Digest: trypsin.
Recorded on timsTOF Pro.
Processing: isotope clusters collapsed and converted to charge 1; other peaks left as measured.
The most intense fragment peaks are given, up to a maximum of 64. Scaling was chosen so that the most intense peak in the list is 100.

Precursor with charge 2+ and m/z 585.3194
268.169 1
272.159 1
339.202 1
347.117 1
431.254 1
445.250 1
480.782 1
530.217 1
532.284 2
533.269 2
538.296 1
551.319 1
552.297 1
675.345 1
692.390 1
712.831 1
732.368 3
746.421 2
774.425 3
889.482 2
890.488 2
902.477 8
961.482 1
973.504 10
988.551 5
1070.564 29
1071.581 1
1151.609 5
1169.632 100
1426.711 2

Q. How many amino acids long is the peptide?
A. Residues: 10.

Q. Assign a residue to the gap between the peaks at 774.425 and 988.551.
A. A difference of 214.126 is observed; it matches lysine (K) with hydroxyisobutyrylation, residue mass 214.132.

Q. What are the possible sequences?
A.
1) VPAGLAQHK(hib)Y [probable]

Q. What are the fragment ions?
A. b3 (268.169), PAGL internal (339.202), y3 (533.269), PAGLAQ internal (538.296), y5 (732.368), b8 (774.425), y7 (902.477), y8 (973.504), b9 (988.551), y9 (1070.564), p (1169.632)

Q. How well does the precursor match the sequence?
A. A theoretical m/z of 585.3193 puts the error at +0.2 ppm.

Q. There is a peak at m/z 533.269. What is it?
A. m/z 533.269, ion y3, the last 3 residues (HKY), charge 1+.